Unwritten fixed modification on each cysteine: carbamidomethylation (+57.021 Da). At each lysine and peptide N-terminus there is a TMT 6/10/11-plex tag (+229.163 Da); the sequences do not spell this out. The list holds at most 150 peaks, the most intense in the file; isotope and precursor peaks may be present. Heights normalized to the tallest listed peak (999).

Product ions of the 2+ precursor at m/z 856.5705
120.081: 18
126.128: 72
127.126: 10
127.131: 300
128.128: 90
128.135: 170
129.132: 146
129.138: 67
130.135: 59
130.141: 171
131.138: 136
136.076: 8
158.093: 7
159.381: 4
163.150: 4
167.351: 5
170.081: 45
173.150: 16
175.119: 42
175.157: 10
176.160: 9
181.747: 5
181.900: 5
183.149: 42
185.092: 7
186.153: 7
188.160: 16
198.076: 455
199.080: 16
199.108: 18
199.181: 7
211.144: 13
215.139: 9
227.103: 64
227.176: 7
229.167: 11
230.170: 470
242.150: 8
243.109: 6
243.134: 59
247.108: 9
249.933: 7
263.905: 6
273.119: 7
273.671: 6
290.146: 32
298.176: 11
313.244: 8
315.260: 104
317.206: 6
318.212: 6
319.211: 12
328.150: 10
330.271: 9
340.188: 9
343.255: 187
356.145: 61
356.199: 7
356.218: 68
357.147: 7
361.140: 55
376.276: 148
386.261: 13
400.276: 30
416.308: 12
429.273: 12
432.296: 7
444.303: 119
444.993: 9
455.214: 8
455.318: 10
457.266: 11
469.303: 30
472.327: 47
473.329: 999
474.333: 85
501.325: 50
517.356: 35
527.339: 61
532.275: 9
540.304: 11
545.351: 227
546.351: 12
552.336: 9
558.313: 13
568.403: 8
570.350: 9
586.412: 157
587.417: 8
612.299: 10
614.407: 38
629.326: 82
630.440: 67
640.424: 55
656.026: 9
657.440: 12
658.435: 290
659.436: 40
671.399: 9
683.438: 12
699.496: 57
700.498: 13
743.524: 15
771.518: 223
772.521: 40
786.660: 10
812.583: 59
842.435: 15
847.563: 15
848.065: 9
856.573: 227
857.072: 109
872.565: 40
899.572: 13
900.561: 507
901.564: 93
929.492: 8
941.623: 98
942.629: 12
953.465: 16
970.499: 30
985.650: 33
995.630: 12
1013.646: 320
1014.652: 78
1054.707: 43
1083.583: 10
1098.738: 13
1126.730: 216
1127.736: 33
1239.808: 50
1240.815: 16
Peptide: LTTLIELLLPK
Estimated probability: 0.99
Mods: only the fixed ones; Theoretical neutral mass: 1711.1265 Da; Mass error: -0.0 ppm; Matched intensity: 82%; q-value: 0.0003; Protein's organism: Homo sapiens; Measured neutral mass: 1711.126 Da; Residues whose order the peaks leave open: none
Peaks accounted for:
126.128 reporter ion
127.126 reporter ion
127.131 reporter ion
128.128 reporter ion
128.135 reporter ion
129.132 reporter ion
129.138 reporter ion
130.135 reporter ion
130.141 reporter ion
131.138 reporter ion
183.149 int LP-CO
199.181 int LI-CO
211.144 int LP
215.139 int TL
227.176 int LI
230.170 tag ion
243.134 int IE
315.260 a1
343.255 b1
356.218 int LIE
376.276 y1
416.308 a2
429.273 int TTLI
444.303 b2
455.318 y2-H2O
457.266 int TLIE
469.303 int LIEL
473.329 y2
474.333 y2 M+1
517.356 a3
527.339 b3-H2O
545.351 b3
546.351 b3 M+1
568.403 y3-H2O
586.412 y3
587.417 y3 M+1
630.440 a4
640.424 b4-H2O
658.435 b4
659.436 b4 M+1
699.496 y4
700.498 y4 M+1
743.524 a5
771.518 b5
772.521 b5 M+1
812.583 y5
847.563 p-H2O^2
848.065 p-H2O^2 M+1
856.573 p^2
857.072 p^2 M+1
872.565 a6
900.561 b6
901.564 b6 M+1
941.623 y6
942.629 y6 M+1
985.650 a7
995.630 b7-H2O
1013.646 b7
1014.652 b7 M+1
1054.707 y7
1098.738 a8
1126.730 b8
1127.736 b8 M+1
1239.808 b9
1240.815 b9 M+1

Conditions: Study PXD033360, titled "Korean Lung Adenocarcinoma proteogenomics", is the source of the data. The sample material stems from Homo sapiens. Conditions of this sample: material: lung tissue; clinical group: never-smoker lung adenocarcinoma without EGFR or ALK alteration; extract: tryptic peptides, high-pH reversed-phase fraction, global proteome; fraction: 20. Protease used: trypsin. Data were collected with HCD fragmentation on Q Exactive.